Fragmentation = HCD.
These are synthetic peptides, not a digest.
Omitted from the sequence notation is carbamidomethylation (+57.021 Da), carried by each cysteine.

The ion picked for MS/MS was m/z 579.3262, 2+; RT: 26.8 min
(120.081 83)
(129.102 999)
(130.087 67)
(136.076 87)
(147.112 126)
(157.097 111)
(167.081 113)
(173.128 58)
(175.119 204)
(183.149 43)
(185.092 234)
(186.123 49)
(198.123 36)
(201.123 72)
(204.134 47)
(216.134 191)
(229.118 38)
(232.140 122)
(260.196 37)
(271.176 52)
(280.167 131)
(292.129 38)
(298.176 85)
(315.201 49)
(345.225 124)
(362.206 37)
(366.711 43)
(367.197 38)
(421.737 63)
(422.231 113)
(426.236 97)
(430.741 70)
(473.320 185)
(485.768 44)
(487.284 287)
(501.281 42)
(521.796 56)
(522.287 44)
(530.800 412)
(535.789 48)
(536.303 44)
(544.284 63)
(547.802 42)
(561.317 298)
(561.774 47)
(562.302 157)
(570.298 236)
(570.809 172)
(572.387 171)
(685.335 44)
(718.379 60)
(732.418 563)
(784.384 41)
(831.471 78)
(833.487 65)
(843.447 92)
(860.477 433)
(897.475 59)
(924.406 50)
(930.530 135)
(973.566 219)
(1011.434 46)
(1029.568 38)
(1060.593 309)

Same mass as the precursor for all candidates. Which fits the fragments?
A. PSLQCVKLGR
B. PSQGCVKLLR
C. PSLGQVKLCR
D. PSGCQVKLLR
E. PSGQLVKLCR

It's A: PSLQCVKLGR.

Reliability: 99%
Fragment matches: y6 = 732.42, y7 = 860.48, y9^2+ = 530.80, y9 = 1060.59, y8^2+ = 487.28, b2 = 185.09, y8 = 973.57, y1 = 175.12, y4 = 473.32, parent-17^2+ = 570.81, y5 = 572.39, b3-18 = 280.17, y3 = 345.23, y2 = 232.14, y7-17^2+ = 422.23, b2-18 = 167.08, a2 = 157.10, b4 = 426.24, y7-17 = 843.45, b3 = 298.18, int(SL) = 201.12, y7^2+ = 430.74, int(SL-28) = 173.13, y9-18^2+ = 521.80, b6 = 685.34, y9-17^2+ = 522.29, y6^2+ = 366.71